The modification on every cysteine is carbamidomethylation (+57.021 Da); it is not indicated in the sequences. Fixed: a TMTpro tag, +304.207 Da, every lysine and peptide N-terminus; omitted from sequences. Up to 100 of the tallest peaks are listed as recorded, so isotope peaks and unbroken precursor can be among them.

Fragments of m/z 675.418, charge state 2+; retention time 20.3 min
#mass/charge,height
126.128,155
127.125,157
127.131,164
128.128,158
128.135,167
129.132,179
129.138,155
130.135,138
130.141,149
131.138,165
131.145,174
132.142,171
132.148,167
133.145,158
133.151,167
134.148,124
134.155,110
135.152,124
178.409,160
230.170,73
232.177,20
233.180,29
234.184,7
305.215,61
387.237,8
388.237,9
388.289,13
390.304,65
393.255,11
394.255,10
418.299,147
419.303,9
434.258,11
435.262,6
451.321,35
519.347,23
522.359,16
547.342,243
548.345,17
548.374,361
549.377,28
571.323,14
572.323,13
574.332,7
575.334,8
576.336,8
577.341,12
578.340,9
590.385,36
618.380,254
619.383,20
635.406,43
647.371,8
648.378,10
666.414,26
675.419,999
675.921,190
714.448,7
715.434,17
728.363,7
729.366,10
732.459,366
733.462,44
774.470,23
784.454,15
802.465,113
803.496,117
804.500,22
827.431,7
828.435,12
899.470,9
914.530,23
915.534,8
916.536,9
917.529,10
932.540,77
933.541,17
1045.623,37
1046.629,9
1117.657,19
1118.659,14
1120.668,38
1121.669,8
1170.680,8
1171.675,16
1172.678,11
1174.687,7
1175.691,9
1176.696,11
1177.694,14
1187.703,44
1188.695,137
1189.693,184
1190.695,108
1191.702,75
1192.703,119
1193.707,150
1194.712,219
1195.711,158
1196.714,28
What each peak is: 451.321 -> y1; 548.374 -> y2; 635.406 -> y3; 732.459 -> y4; 803.496 -> y5; 932.540 -> y6; 418.299 -> b1; 547.342 -> b2; 618.380 -> b3; 715.434 -> b4; 802.465 -> b5; 714.448 -> y4-H2O; 914.530 -> y6-H2O; 784.454 -> b5-H2O; 390.304 -> a1; 519.347 -> a2; 590.385 -> a3; 774.470 -> a5; 666.414 -> precursor-H2O 2+; 675.419 -> precursor 2+; 305.215 -> whole tag; 126.128 -> reporter; 127.125 -> reporter; 127.131 -> reporter; 128.128 -> reporter; 128.135 -> reporter; 129.132 -> reporter; 129.138 -> reporter; 130.135 -> reporter; 130.141 -> reporter; 131.138 -> reporter; 131.145 -> reporter; 132.142 -> reporter; 132.148 -> reporter; 133.145 -> reporter; 133.151 -> reporter; 134.148 -> reporter; 134.155 -> reporter; 135.152 -> reporter; 419.303 -> b1 M+1; 548.345 -> b2 M+1; 549.377 -> y2 M+1; 619.383 -> b3 M+1; 675.921 -> precursor 2+ M+1; 733.462 -> y4 M+1; 804.500 -> y5 M+1; 915.534 -> y6-H2O M+1; 933.541 -> y6 M+1
Likeliest peptide: LEAPSPK [0.99]
Mods: only the fixed ones; Monoisotopic mass: 1348.8211 Da; Intensity explained: 76%; Measured neutral mass: 1348.821 Da

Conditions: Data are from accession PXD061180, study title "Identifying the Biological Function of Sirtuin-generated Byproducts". The biological source of the sample is Homo sapiens. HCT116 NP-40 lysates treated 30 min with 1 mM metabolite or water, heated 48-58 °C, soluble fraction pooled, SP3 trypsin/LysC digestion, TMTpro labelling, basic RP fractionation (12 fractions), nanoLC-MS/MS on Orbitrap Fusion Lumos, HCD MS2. Experimental condition: strain: HCT116; material: cell lysate; extract: soluble fraction after 48-58 °C heat gradient; multiplexed treatments: water control, O-acetyl-ADP-ribose, ADP-ribose, nicotinamide, NAD, AMP (1 mM each). The peptides result from digestion with trypsin. MS instrument: Orbitrap Fusion Lumos | fragmentation: HCD.